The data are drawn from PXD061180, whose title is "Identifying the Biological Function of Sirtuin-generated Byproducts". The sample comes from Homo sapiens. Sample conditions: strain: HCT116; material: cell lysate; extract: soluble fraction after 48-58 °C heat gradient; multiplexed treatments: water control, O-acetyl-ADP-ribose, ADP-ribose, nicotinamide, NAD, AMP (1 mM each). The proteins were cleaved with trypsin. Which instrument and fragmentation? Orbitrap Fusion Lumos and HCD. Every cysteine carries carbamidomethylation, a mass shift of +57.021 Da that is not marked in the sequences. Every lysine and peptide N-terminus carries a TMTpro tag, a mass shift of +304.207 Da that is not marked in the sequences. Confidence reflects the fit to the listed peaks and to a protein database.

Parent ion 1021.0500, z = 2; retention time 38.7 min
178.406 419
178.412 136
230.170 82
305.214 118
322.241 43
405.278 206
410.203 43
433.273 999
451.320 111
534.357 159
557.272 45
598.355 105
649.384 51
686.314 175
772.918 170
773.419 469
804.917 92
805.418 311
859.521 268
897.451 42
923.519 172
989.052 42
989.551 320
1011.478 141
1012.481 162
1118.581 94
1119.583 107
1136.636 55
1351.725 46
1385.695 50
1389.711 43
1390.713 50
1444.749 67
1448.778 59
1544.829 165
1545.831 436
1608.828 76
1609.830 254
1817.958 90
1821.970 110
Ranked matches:
1) QPPSQFEPLDM(ox)K, 0.90
Mods: oxidation on M11 | Calculated monoisotopic mass: 2040.0847 Da | Intensity explained: 49% | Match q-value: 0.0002 | Species: Homo sapiens | Observed mass: 2040.085 Da | Residues whose order the peaks leave open: P2-E7, P8-D10
Assigned peaks: tag ion 305.214, a1 405.278, internal-PPSQ 410.203, b1 433.273, y1 451.320, y2-CH4SO 534.357, internal-PPSQF 557.272, y2 598.355, y3-CH4SO 649.384, internal-PPSQFE 686.314, y11-CH4SO 2+ 772.918, y11 2+ 804.917, y5-CH4SO 859.521, y5 923.519, precursor-CH4SO 2+ 989.052, b7 1118.581, b7 isotope 1119.583, y11-CH4SO 1544.829, y11 1608.828